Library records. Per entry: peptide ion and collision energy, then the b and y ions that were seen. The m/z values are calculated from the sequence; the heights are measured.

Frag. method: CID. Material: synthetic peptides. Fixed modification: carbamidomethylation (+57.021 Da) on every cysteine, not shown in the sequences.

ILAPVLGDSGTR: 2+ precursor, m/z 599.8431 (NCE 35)
227.175 24 "b2"; 298.213 22 "b3"; 333.188 2 "y3"; 420.220 5 "y4"; 451.241 100 "y9++"; 486.759 92 "y10++"; 494.334 8 "b5"; 535.247 5 "y5"; 543.301 3 "y11++"; 592.269 28 "y6";
607.418 11 "b6"; 664.439 3 "b7"; 705.353 13 "y7"; 779.466 3 "b8"; 804.421 3 "y8"; 866.498 2 "b9"; 901.474 99 "y9"; 972.511 40 "y10"; 1085.595 1 "y11"

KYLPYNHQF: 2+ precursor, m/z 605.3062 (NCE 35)
251.655 4 "b4++"; 292.166 13 "b2"; 294.145 18 "y2"; 333.186 4 "b5++"; 390.208 2 "b6++"; 403.185 4 "y6++"; 405.250 30 "b3"; 431.204 15 "y3"; 458.737 56 "b7++"; 459.727 11 "y7++";
502.302 11 "b4"; 522.767 100 "b8++"; 541.259 12 "y8++"; 545.247 21 "y4"; 665.366 3 "b5"; 708.310 9 "y5"; 779.409 5 "b6"; 805.363 80 "y6"; 916.468 23 "b7"; 918.447 19 "y7";
1044.526 6 "b8"; 1081.510 17 "y8"

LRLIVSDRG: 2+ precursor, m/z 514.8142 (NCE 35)
217.603 2 "y4++"; 232.140 51 "y2"; 270.192 20 "b2"; 298.218 2 "b5++"; 323.680 2 "y6++"; 341.734 6 "b6++"; 347.167 3 "y3"; 380.222 2 "y7++"; 383.277 6 "b3"; 399.248 7 "b7++";
434.199 19 "y4"; 458.272 12 "y8++"; 477.298 31 "b8++"; 496.361 46 "b4"; 533.268 22 "y5"; 595.429 29 "b5"; 646.352 28 "y6"; 682.461 9 "b6"; 759.436 75 "y7"; 797.488 100 "b7"

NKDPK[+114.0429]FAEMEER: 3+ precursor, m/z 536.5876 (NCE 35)
175.119 10 "y1"; 179.590 4 "b3++"; 217.106 3 "y3++"; 228.116 2 "b4++"; 243.145 19 "b2"; 282.626 4 "y4++"; 304.162 20 "y2"; 347.147 4 "y5++"; 349.185 14 "b5++"; 358.172 47 "b3";
382.666 2 "y6++"; 422.719 26 "b6++"; 433.204 49 "y3"; 455.225 13 "b4"; 456.200 36 "y7++"; 458.238 31 "b7++"; 522.759 31 "b8++"; 564.245 42 "y4"; 577.269 12 "y8++"; 588.279 14 "b9++";
625.795 100 "y9++"; 652.801 19 "b10++"; 683.309 33 "y10++"; 693.287 54 "y5"; 697.363 30 "b5"; 717.322 12 "b11++"; 747.356 18 "y11++"; 764.324 44 "y6"; 844.431 6 "b6"; 911.393 20 "y7";
915.468 4 "b7"

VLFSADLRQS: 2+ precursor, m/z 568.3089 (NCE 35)
213.160 32 "b2"; 360.228 13 "b3"; 390.210 16 "y3"; 447.260 9 "b4"; 462.233 84 "y8++"; 503.294 13 "y4"; 515.788 2 "b9++"; 518.297 20 "b5"; 618.321 43 "y5"; 633.324 7 "b6";
689.358 31 "y6"; 746.408 8 "b7"; 776.390 49 "y7"; 923.458 100 "y8"; 1036.542 2 "y9"

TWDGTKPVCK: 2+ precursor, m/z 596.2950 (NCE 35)
288.134 26 "b2"; 307.143 10 "y2"; 395.218 10 "y7++"; 403.161 20 "b3"; 406.212 1 "y3"; 443.227 3 "b8++"; 452.731 31 "y8++"; 460.183 2 "b4"; 503.265 41 "y4"; 523.242 3 "b9++";
545.771 19 "y9++"; 561.230 8 "b5"; 631.360 16 "y5"; 689.325 5 "b6"; 732.407 6 "y6"; 789.429 58 "y7"; 885.446 9 "b8"; 904.456 100 "y8"; 1045.477 10 "b9"

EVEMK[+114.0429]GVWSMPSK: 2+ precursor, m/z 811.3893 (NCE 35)
234.145 2 "y2"; 331.198 67 "y3"; 358.161 9 "b3"; 368.178 1 "y6++"; 394.684 4 "b6++"; 444.218 4 "b7++"; 462.238 20 "y4"; 489.201 5 "b4"; 537.258 1 "b8++"; 549.270 46 "y5";
567.292 11 "y9++"; 580.774 3 "b9++"; 632.812 27 "y10++"; 646.294 4 "b10++"; 694.820 6 "b11++"; 697.334 30 "y11++"; 731.339 18 "b5"; 735.349 67 "y6"; 738.336 5 "b12++"; 746.868 11 "y12++";
788.361 11 "b6"; 834.418 10 "y7"; 887.429 15 "b7"; 891.439 100 "y8"; 1073.508 20 "b8"; 1133.577 25 "y9"; 1160.541 8 "b9"; 1264.618 12 "y10"; 1291.581 46 "b10"; 1388.634 2 "b11";
1393.660 4 "y11"; 1475.666 3 "b12"